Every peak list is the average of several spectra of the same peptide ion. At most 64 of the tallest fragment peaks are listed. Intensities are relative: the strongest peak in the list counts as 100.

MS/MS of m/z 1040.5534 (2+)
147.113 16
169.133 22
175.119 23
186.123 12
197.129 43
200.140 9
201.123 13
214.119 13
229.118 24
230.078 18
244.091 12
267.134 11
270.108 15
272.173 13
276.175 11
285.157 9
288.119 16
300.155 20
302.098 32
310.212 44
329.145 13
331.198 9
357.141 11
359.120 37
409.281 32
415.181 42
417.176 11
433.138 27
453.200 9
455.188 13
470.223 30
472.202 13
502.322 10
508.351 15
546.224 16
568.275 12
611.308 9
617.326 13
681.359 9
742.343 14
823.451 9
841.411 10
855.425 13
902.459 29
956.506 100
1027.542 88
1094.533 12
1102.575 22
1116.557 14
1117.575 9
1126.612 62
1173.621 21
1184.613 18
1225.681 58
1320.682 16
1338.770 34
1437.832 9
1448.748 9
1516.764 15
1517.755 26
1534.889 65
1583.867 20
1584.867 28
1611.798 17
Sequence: IDADMPVIVVAPNNELLEK (99%)
Calculated monoisotopic mass: 2079.0922 Da
Explained intensity: 59%
Bond coverage: 12 of 18
Source protein: Glutamine--fructose-6-phosphate aminotransferase [isomerizing] (glmS, P17169)
Protein positions: 511-529
Protein's organism: Escherichia coli
Ions assigned:
ion	m/z
y1	147.113
PV-CO internal	169.133
PV internal	197.129
a2	201.123
b2	229.118
NE internal	244.091
b3	300.155
DAD internal	302.098
PVI internal	310.212
PVIV internal	409.281
b4	415.181
DADM internal	433.138
PNNE internal	455.188
y4	502.322
PVIVV internal	508.351
b5	546.224
PNNEL internal	568.275
PNNELL internal	681.359
b7	742.343
b8	855.425
y8	956.506
y9	1027.542
y10	1126.612
y11	1225.681
y12	1338.770
y13	1437.832
y14	1534.889

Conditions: Sample: Escherichia coli. The method of fragmentation was HCD.